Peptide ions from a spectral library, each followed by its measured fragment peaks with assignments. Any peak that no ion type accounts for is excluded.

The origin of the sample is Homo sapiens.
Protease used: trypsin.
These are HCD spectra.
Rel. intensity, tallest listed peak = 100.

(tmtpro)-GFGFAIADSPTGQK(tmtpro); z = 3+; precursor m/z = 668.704
120.081 : 25 "immonium F"
157.097 : 3 "internal SP-CO"
157.133 : 4 "internal AI-CO"
171.112 : 12 "internal PT-CO"
181.097 : 3 "internal PT-H2O"
185.091 : 2 "internal SP"
185.128 : 5 "internal AI"
187.071 : 3 "internal AD"
199.107 : 8 "internal PT"
203.066 : 3 "internal DS"
274.103 : 4 "internal ADS"
281.679 : 3 "y2-NH3^2"
300.154 : 3 "internal IAD"
305.215 : 8 "whole tag"
362.237 : 4 "b1"
384.187 : 2 "internal PTGQ"
417.754 : 15 "y5^2"
451.320 : 37 "y1"
509.305 : 7 "b2"
562.351 : 7 "y2-NH3"
566.325 : 28 "b3"
579.378 : 12 "y2"
619.373 : 4 "y3-NH3"
636.399 : 31 "y3"
685.398 : 13 "a4"
713.393 : 55 "b4"
719.434 : 3 "y4-H2O"
720.416 : 2 "y4-NH3"
737.446 : 19 "y4"
756.436 : 10 "a5"
784.430 : 100 "b5"
816.487 : 3 "y5-H2O"
834.498 : 25 "y5"
921.532 : 4 "y6"
968.552 : 5 "b7"
1036.561 : 3 "y7"
1083.576 : 9 "b8"
1107.593 : 3 "y8"
1152.600 : 3 "b9-H2O"
1170.612 : 4 "b9"
Assignment confidence: near certain

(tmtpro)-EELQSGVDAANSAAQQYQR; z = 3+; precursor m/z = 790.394
157.097 : 8 "internal GV"
159.076 : 11 "internal SA"
175.119 : 39 "y1"
187.071 : 12 "internal DA"
202.082 : 12 "internal NS"
215.102 : 8 "internal VD"
244.129 : 10 "internal SGV"
255.108 : 11 "internal QSG-H2O"
272.124 : 13 "internal GVD"
273.118 : 9 "internal QSG"
286.153 : 6 "y2-NH3"
303.177 : 15 "y2"
359.156 : 28 "internal SGVD"
434.258 : 21 "b1"
466.243 : 32 "y3"
535.306 : 7 "a2"
563.300 : 100 "b2"
594.298 : 22 "y4"
648.389 : 12 "a3"
658.373 : 8 "b3-H2O"
676.384 : 98 "b3"
705.330 : 8 "y5-NH3"
722.356 : 30 "y5"
776.449 : 9 "a4"
793.393 : 48 "y6"
804.442 : 80 "b4"
864.428 : 31 "y7"
873.463 : 7 "b5-H2O"
891.474 : 22 "b5"
930.486 : 12 "b6-H2O"
931.478 : 16 "b6-NH3"
948.496 : 50 "b6"
951.461 : 33 "y8"
1048.479 : 12 "y9-NH3"
1049.474 : 14 "y9-NH3 isotope"
1065.504 : 46 "y9"
1066.507 : 51 "y9 isotope"
1119.517 : 10 "y10-NH3"
1120.516 : 12 "y10-NH3 isotope"
1136.541 : 23 "y10"
1137.543 : 32 "y10 isotope"
1162.590 : 14 "b8"
1163.590 : 15 "b8 isotope"
1207.577 : 11 "y11"
1208.581 : 15 "y11 isotope"
1233.632 : 7 "b9"
1234.631 : 7 "b9 isotope"
1322.603 : 15 "y12"
Assignment confidence: near certain

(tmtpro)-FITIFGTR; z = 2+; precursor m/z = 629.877
112.087 : 10 "immonium R-NH3"
120.081 : 65 "immonium F"
158.092 : 25 "y1-NH3"
175.119 : 100 "y1"
276.167 : 10 "y2"
305.214 : 17 "whole tag"
316.160 : 16 "y3-NH3"
333.188 : 11 "y3"
424.291 : 13 "a1"
452.285 : 43 "b1"
463.229 : 21 "y4-NH3"
480.256 : 18 "y4"
565.368 : 28 "b2"
593.337 : 12 "y5"
648.404 : 13 "b3-H2O"
666.415 : 54 "b3"
694.390 : 17 "y6"
779.501 : 20 "b4"
807.475 : 11 "y7"
Assignment confidence: near certain

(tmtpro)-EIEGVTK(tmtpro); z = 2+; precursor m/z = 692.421
305.214 : 39 "whole tag"
406.263 : 23 "a1"
434.257 : 100 "b1"
451.320 : 78 "y1"
519.348 : 14 "a2"
547.342 : 44 "b2"
552.368 : 66 "y2"
648.389 : 6 "a3"
651.436 : 20 "y3"
676.384 : 68 "b3"
683.415 : 7 "p-H2O^2"
708.458 : 64 "y4"
733.405 : 57 "b4"
804.479 : 39 "a5"
832.473 : 69 "b5"
837.499 : 45 "y5"
915.510 : 7 "b6-H2O"
933.522 : 25 "b6"
950.582 : 36 "y6"
Assignment confidence: near certain